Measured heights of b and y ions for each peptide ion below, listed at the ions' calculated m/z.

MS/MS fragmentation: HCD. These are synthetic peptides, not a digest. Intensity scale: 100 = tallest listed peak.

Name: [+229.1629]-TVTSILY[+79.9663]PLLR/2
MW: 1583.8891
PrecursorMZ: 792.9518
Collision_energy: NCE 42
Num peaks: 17
175.119 100 y1
288.203 27 y2
331.218 63 b1
401.287 8 y3
430.286 28 b2
498.340 37 y4
531.334 21 b3
618.366 51 b4
731.450 54 b5
741.370 8 y5
844.534 46 b6
854.454 10 y6
967.538 7 y7
1054.570 13 y8
1087.564 12 b7
1155.617 14 y9
1254.686 4 y10

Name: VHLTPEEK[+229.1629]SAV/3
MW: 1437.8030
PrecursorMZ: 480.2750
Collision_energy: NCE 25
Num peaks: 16
118.086 39 y1
189.123 25 y2
237.135 30 b2
274.663 8 b5 2+
276.155 12 y3
339.184 24 b6 2+
350.219 34 b3
403.706 32 b7 2+
451.266 69 b4
494.779 8 y7 2+
582.335 100 b8 2+
625.851 68 b9 2+
633.413 14 y4
661.369 97 b10 2+
677.362 28 b6
762.456 7 y5

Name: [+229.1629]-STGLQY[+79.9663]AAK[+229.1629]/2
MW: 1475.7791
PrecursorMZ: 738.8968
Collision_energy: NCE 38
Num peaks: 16
317.202 54 b1
376.276 100 y1
418.250 38 b2
447.313 46 y2
475.271 45 b3
518.350 46 y3
588.355 45 b4
716.414 60 b5
761.380 31 y4
889.438 7 y5
959.444 21 b6
1002.522 13 y6
1030.481 18 b7
1059.544 29 y7
1101.518 25 b8
1160.591 16 y8

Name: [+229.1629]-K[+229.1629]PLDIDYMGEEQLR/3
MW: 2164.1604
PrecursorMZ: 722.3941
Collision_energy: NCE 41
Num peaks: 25
175.119 66 y1
288.203 7 y2
294.218 17 b1 2+
342.744 6 b2 2+
399.286 8 b3 2+
416.262 15 y3
456.800 100 b4 2+
513.342 6 b5 2+
545.304 17 y4
570.855 82 b6 2+
587.428 24 b1
652.387 19 b7 2+
674.347 3 y5
717.907 4 b8 2+
731.368 23 y6
746.418 14 b9 2+
810.939 4 b10 2+
862.409 18 y7
875.460 2 b11 2+
912.592 9 b4
1025.472 40 y8
1140.703 4 b6
1253.583 15 y10
1368.610 4 y11
1578.747 12 y13

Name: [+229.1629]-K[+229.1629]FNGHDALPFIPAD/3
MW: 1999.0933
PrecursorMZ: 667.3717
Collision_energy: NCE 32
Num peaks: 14
205.082 5 y2
302.135 67 y3
415.219 2 y4
521.814 4 b5 2+
579.327 33 b6 2+
587.428 1 b1
614.846 49 b7 2+
671.388 100 b8 2+
719.914 11 b9 2+
793.448 25 b10 2+
849.990 3 b11 2+
1157.647 1 b6
1228.684 1 b7
1341.768 3 b8

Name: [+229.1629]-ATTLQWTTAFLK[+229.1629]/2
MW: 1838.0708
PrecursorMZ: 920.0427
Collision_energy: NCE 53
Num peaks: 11
301.207 100 b1
376.276 32 y1
402.255 79 b2
489.360 10 y2
503.303 70 b3
616.387 24 b4
636.428 3 y3
707.465 2 y4
744.445 20 b5
808.513 1 y5
930.525 2 b6

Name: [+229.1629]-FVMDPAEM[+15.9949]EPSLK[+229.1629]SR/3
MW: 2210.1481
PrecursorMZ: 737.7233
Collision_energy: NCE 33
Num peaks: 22
175.119 6 y1
262.151 2 y2
310.208 1 y3 2+
366.750 3 y4 2+
377.239 16 b1
458.793 56 y6 2+
476.307 14 b2
523.314 5 y7 2+
596.831 7 y8 2+
607.348 6 b3
619.409 1 y3
661.353 2 y9 2+
722.374 100 b4
745.398 59 y11 2+
802.911 2 y12 2+
868.431 3 y13 2+
890.464 7 b6
916.578 15 y6
917.966 4 y14 2+
1019.507 10 b7
1045.620 2 y7
1295.585 2 b9